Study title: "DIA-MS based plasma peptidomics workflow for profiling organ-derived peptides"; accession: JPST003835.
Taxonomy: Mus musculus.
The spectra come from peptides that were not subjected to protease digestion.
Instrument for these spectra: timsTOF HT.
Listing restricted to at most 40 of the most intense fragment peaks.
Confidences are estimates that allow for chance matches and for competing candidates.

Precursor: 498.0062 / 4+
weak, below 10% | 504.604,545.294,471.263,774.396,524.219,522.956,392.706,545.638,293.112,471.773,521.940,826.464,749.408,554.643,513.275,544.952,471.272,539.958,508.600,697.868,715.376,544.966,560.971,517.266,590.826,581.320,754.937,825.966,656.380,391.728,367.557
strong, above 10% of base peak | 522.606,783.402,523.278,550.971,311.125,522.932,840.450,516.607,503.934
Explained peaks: y2-H2O = 293.11, y2 = 311.13, b8++ = 471.27, b8++ M+1 = 471.77, b9-NH3++ = 513.28, b15+++ = 522.61, b10-H2O++ = 581.32, b13++ = 697.87, b15-H2O++ = 774.40, b15++ = 783.40
Suggested sequence: HSKTRAFITHGGTNGIYE
Conf.: 0.60
Other contenders: none
Observed mass: 1987.996 Da